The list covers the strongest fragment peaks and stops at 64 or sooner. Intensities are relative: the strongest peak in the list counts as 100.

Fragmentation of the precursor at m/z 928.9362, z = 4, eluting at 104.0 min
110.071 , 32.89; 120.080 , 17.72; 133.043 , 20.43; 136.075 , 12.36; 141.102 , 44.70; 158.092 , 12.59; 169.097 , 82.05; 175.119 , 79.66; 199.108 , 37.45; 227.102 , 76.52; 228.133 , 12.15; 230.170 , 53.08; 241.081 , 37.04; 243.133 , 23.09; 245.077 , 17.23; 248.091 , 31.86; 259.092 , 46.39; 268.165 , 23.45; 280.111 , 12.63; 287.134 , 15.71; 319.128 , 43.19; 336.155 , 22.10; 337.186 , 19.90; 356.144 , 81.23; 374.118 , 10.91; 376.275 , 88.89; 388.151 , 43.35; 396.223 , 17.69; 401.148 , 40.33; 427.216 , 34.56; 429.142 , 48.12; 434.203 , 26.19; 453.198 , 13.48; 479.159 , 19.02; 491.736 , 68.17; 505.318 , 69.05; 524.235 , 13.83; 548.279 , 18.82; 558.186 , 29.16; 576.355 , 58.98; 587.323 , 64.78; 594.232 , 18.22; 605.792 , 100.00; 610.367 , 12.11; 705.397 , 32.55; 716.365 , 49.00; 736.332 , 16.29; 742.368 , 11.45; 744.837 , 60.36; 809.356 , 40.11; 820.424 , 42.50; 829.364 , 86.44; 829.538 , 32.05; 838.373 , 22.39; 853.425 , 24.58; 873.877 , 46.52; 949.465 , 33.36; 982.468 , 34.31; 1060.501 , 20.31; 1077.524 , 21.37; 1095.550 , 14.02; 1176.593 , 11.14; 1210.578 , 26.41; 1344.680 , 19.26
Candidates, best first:
* (+229.16)-ELDEHELDYDEEVPEEPAPAVQEDEAEK(+229.16) (confidence 99%)
Modified residues: a TMT 6/10/11-plex tag on the N-terminus and a TMT 6/10/11-plex tag on K28
Elemental formula: C154[13C]8H244N34[15N]2O63
Monoisotopic mass: 3711.7205 Da
Intensity explained: 71%
Bond coverage: 18 of 27
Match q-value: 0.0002
Species: Homo sapiens
Measured neutral mass: 3711.716 Da
Residues the ladder does not order: E1-D3, Y9-D10, V13-A18, P19-A20
Labelled peaks: 110.071 -> immonium H | 136.075 -> immonium Y | 141.102 -> internal PA-CO | 169.097 -> internal PA | 199.108 -> internal PE-CO | 227.102 -> internal PE | 228.133 -> internal VQ | 230.170 -> cleaved tag | 241.081 -> internal EE-H2O | 243.133 -> internal EL | 245.077 -> internal DE | 259.092 -> internal EE | 268.165 -> internal PAV | 337.186 -> internal PAPA | 356.144 -> internal PEE | 374.118 -> internal DEE | 376.275 -> y1 | 396.223 -> internal PAVQ | 427.216 -> b5²⁺ | 453.198 -> internal PEEP | 491.736 -> b6²⁺ | 505.318 -> y2 | 524.235 -> internal PEEPA | 548.279 -> b7²⁺ | 576.355 -> y3 | 587.323 -> b3 | 605.792 -> b8²⁺ | 705.397 -> y4 | 716.365 -> b4 | 744.837 -> b10²⁺ | 809.356 -> b11²⁺ | 820.424 -> y5 | 853.425 -> b5 | 873.877 -> b12²⁺ | 949.465 -> y6 | 982.468 -> b6 | 1060.501 -> y7-NH3 | 1077.524 -> y7 | 1095.550 -> b7 | 1176.593 -> y8 | 1210.578 -> b8 | 1344.680 -> y10

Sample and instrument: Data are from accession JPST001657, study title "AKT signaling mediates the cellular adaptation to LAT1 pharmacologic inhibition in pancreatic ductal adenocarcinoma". The origin of the sample is Homo sapiens. Proteins were subjected to digestion with trypsin. Spectra from Q Exactive.